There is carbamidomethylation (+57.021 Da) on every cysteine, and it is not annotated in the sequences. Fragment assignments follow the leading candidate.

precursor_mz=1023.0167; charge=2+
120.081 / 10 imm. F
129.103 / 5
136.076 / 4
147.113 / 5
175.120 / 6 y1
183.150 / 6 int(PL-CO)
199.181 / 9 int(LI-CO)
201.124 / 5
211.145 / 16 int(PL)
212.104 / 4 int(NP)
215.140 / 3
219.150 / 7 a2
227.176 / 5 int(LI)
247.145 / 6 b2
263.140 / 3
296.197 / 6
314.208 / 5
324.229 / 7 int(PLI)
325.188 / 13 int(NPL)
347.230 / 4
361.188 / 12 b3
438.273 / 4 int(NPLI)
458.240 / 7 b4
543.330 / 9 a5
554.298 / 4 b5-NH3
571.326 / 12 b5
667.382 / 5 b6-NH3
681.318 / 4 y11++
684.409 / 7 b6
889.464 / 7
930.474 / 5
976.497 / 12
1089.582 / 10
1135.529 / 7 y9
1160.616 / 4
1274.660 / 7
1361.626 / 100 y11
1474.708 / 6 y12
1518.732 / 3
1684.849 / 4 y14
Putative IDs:
* FVNPLIPESPEEEELFR: highly likely
Modifications: none | Calculated mass: 2044.0153 Da | Matched intensity: 75% | Backbone bonds with an ion: 7 of 16 | Precursor neutral mass: 2044.019 Da | Order taken from the database: F1-V2, P7-E8, S9-F16

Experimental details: The sample analysed here came from Homo sapiens. Sample details: material: kidney tissue; method: LC-MS/MS, Q Exactive HF. Frag. method: HCD.